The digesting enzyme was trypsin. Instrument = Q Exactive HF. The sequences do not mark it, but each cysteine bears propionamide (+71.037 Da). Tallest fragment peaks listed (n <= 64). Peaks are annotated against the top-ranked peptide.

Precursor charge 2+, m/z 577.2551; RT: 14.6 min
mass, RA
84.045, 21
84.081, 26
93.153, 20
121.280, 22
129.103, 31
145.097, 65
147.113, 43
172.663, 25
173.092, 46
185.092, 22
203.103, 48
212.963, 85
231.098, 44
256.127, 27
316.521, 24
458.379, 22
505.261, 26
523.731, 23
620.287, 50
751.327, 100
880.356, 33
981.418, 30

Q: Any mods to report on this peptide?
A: Nope.

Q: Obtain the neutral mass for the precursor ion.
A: The expression (m/z − 1.00728) × 2 evaluates to 1152.496 Da.

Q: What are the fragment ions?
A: 147.113 = y1 +K; 505.261 = y4 +TEQ; 620.287 = y5 +D; 751.327 = y6 +M; 981.418 = y8 +TE; 173.092 = b2 +AT; 129.103 = y1-H2O; 256.127 = b3-H2O; 145.097 = a2; 185.092 = internal TT-H2O; 203.103 = internal TT; 231.098 = internal TE; 84.045 = immonium E-H2O; 84.081 = immonium K-NH3

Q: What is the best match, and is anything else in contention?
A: ATTEMDTEQK
Probability correct: 99%

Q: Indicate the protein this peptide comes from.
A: non-specific serine/threonine protein kinase (SLK, G3X696), residues 679 to 688.

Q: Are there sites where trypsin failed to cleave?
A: Zero missed sites.